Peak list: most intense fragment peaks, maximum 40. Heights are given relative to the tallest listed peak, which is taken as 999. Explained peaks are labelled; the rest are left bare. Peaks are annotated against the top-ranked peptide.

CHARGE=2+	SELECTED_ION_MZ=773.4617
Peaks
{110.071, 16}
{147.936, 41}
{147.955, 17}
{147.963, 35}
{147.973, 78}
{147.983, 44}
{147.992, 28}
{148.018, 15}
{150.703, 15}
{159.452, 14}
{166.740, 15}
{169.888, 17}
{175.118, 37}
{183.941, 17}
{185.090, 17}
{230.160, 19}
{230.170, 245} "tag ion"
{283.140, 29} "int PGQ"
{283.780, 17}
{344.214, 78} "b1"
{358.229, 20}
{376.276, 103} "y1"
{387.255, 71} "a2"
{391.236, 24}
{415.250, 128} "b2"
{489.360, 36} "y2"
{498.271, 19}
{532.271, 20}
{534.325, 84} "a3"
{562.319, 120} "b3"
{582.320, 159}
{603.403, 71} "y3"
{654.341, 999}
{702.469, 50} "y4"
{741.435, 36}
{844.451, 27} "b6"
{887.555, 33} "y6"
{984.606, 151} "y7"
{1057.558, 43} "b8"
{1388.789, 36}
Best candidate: (+229.16)-NAFPGQVNIK(+229.16) - 0.99
Monoisotopic mass: 1544.9081 Da

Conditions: Taxonomy: Canis lupus familiaris. Sample details: strain: MDCK-II. Protease: trypsin. The measurements were made on Orbitrap Fusion Lumos.